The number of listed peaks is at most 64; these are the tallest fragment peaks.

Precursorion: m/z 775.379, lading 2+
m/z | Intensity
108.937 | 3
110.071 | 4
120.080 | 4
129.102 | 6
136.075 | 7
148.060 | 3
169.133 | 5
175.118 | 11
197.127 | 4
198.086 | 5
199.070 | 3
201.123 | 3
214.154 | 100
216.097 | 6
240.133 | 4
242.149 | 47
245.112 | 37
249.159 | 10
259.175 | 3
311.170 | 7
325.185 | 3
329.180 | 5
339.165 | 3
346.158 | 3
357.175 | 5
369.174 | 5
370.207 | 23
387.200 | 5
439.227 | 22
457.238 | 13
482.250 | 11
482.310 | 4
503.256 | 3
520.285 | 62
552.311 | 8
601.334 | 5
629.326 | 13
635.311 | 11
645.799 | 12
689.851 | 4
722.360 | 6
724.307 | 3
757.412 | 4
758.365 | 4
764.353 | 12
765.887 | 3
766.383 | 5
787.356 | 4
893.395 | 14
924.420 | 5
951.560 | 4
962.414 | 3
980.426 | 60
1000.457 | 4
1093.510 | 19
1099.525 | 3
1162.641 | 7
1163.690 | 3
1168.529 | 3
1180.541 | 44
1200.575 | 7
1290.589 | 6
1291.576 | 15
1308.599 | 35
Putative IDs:
* [Carbamidomethyl]-ALQSLSEEDPTFR (0.70)
* something else (0.30)
Identified fragments: 120.080 imm F; 175.118 y(1); 198.086 internal QS-H2O; 201.123 internal SL; 214.154 a(2); 216.097 internal QS; 242.149 b(2); 311.170 internal LQS-H2O; 329.180 internal LQS; 370.207 b(3); 439.227 b(4)-H2O; 457.238 b(4); 503.256 y(4)-NH3; 520.285 y(4); 552.311 b(5)-H2O; 635.311 y(5); 645.799 y(11)-H2O++; 764.353 y(6); 893.395 y(7); 962.414 y(8)-H2O; 980.426 y(8); 1093.510 y(9); 1180.541 y(10); 1290.589 y(11)-H2O; 1291.576 y(11)-NH3; 1308.599 y(11)

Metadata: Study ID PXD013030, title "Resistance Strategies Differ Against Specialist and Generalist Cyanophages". Digestion of the proteins employed trypsin. Setup: Q Exactive, HCD.